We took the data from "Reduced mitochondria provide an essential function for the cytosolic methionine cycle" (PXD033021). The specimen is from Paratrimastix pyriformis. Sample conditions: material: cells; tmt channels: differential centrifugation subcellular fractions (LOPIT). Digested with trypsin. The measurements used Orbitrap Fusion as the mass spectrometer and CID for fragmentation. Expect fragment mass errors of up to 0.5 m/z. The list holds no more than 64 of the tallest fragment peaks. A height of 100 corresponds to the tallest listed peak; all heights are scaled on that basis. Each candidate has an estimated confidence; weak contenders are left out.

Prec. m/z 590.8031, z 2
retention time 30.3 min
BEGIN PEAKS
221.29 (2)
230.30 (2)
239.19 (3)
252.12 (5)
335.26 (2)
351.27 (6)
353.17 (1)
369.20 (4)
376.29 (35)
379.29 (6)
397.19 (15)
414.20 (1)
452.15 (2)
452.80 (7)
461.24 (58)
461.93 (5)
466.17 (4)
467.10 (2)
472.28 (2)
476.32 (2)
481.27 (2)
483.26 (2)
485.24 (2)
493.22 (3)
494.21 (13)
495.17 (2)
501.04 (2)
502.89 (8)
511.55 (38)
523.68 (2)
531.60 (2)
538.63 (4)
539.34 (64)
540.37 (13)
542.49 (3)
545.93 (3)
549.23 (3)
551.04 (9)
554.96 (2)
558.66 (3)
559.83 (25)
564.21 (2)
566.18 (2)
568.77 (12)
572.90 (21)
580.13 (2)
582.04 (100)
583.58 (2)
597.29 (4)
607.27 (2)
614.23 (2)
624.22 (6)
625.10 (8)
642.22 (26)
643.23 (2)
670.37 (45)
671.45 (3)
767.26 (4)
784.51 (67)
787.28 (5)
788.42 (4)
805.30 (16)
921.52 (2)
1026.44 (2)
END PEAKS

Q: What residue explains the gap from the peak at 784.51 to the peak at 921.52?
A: It works out to 137.01, which fits histidine (H) (residue mass 137.06).

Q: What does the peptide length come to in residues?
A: Residues: 8.

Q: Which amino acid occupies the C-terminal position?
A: Lysine, symbol K.

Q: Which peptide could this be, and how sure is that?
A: TGTHNMYK[TMT6plex] (confidence 99%)

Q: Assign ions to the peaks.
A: 582.04 = p-H2O++, 784.51 = y4, 539.34 = y2, 461.24 = y5++, 670.37 = y3, 511.55 = y6++, 376.29 = y1, 642.22 = b6, 805.30 = b7, 397.19 = b4, 494.21 = b5-NH3, 540.37 = y2 13C, 625.10 = b6-NH3, 379.29 = b4-H2O, 624.22 = b6-H2O, 787.28 = b7-H2O, 369.20 = a4, 493.22 = b5-H2O, 671.45 = y3 13C, 921.52 = y5, 495.17 = b5-NH3 13C, 643.23 = b6 13C

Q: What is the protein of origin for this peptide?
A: 60S ribosomal protein L18a (PAPYR_6973, A0ABQ8UL49), residues 83 to 90.

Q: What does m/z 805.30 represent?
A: Peak m/z 805.30 -> b7: the first 7 residues (TGTHNMY), charge 1+.